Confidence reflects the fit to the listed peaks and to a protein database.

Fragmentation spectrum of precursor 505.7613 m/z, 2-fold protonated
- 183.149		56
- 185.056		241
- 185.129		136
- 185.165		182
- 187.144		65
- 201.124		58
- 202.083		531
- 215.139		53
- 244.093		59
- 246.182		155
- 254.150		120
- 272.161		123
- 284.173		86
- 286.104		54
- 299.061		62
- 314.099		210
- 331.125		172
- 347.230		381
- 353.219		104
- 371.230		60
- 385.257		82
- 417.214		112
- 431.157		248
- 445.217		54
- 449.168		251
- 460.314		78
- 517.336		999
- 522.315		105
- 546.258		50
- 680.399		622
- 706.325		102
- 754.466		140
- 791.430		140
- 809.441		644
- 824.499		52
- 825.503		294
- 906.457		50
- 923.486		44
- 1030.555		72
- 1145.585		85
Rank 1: SNEYGITVK, very strong
Elemental formula: C44H71N11O16
Calculated monoisotopic mass: 1009.5080 Da
Backbone bonds with an ion: 7 of 8
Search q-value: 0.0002
Protein match: Nuclear protein localization protein 4 (NPL4, P33755)
Position in protein: 442-450
Taxon: Saccharomyces cerevisiae
Measured neutral mass: 1009.508 Da
Stretches of unproven order: V8-K9
Annotated peaks:
- 183.149		56 = ?
- 185.056		241 = b(2)-17
- 185.129		136 = ?
- 185.165		182 = ?
- 187.144		65 = IT-28 internal
- 201.124		58 = TV internal
- 202.083		531 = b(2)
- 215.139		53 = IT internal
- 244.093		59 = NE internal
- 246.182		155 = y(2)
- 254.150		120 = GIT-18 internal
- 272.161		123 = GIT internal
- 284.173		86 = ?
- 286.104		54 = ?
- 299.061		62 = ?
- 314.099		210 = b(3)-17
- 331.125		172 = b(3)
- 347.230		381 = y(3)
- 353.219		104 = ?
- 371.230		60 = GITV internal
- 385.257		82 = ?
- 417.214		112 = ?
- 431.157		248 = ?
- 445.217		54 = ?
- 449.168		251 = ?
- 460.314		78 = y(4)
- 517.336		999 = y(5)
- 522.315		105 = ?
- 546.258		50 = ?
- 680.399		622 = y(6)
- 706.325		102 = ?
- 754.466		140 = ?
- 791.430		140 = y(7)-18
- 809.441		644 = y(7)
- 824.499		52 = ?
- 825.503		294 = ?
- 906.457		50 = y(8)-17
- 923.486		44 = y(8)
- 1030.555		72 = ?
- 1145.585		85 = ?

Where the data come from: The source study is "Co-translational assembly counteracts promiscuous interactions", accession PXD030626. Species of origin: Saccharomyces cerevisiae. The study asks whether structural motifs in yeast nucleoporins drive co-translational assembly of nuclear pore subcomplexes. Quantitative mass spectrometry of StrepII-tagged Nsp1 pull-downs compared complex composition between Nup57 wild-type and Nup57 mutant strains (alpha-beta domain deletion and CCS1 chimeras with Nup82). The sample: material: affinity pull-down eluate. The enzyme used for digestion was trypsin. The mass spectrometer used for acquisition was Orbitrap Fusion Lumos. Peaks come from MaxQuant's processed lists, in which most multiply charged fragments are given as 1+.